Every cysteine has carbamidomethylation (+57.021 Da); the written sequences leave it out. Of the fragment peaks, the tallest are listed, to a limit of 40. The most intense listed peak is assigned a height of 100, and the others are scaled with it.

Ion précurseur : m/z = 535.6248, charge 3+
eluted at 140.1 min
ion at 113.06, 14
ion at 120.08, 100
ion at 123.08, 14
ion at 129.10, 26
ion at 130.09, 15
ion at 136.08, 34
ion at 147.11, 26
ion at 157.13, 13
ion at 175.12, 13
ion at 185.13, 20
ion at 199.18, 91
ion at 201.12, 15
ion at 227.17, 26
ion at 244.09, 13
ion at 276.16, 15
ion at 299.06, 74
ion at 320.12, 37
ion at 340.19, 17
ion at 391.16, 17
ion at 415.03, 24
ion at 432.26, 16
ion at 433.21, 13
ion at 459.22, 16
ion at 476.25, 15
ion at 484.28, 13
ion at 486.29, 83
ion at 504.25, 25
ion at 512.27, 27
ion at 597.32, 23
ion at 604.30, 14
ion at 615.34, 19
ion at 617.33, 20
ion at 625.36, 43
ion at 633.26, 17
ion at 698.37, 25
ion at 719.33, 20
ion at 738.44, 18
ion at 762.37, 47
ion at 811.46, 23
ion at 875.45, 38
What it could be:
  LIFGDALLM[Oxidation]EPLEK (secure, 99%)
PTMs: oxidation on M9
Calculated monoisotopic mass: 1603.8531 Da
Precursor mass error: -0.3 ppm
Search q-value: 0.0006
Residues the ladder does not order: F3-A6, P11-L12
Peak labels:
120.08 → F immonium
129.10 → y1-18
130.09 → y1-17
147.11 → y1
157.13 → internal AL-28
185.13 → internal AL
199.18 → a2
227.17 → b2
244.09 → internal GDA
276.16 → y2
320.12 → internal FGD
340.19 → internal EPL
391.16 → internal FGDA
433.21 → internal IFGD
486.29 → y4
597.32 → y5-18
615.34 → y5
617.33 → b6
698.37 → y6-64
762.37 → y6
811.46 → y7-64
875.45 → y7

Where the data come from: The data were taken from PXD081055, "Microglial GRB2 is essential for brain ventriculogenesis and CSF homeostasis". In terms of species, the sample is from Mus musculus. The sample: material: whole brain; genotype: wild type (Grb2 fl/fl control). The peptides result from digestion with trypsin. Fragment spectra were generated by HCD and measured on Q Exactive Plus.